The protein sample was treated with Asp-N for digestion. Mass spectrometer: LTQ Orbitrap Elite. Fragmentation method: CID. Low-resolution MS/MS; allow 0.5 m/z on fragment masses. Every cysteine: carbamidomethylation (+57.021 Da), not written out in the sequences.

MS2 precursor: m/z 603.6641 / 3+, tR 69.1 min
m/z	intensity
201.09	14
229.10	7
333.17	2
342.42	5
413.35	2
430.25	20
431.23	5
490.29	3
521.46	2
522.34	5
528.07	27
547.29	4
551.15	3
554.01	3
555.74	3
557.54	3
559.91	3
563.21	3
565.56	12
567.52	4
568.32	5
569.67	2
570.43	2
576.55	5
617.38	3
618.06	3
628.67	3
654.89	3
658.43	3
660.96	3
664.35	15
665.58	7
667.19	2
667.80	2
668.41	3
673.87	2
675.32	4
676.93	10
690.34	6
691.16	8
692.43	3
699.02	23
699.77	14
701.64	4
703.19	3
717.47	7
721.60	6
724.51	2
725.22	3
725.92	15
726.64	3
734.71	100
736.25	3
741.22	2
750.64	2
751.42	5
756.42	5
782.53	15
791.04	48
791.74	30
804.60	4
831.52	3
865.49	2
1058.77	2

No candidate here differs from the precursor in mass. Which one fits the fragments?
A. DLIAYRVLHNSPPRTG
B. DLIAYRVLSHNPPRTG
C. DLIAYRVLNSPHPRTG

C, DLIAYRVLNSPHPRTG. b and y ions matched in the spectrum: 13 for A, 13 for B and 17 for C.

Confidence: near certain
Fragment ions:
mz,ion
201.09,a_2
229.10,b_2
333.17,y_3
413.35,b_4
430.25,y_4
431.23,y_4 M+1
528.07,y_14³⁺
565.56,y_15³⁺
617.38,y_11²⁺
664.35,y_6
699.02,y_12²⁺
734.71,y_13²⁺
751.42,y_7
791.04,y_14²⁺
831.52,b_7
865.49,y_8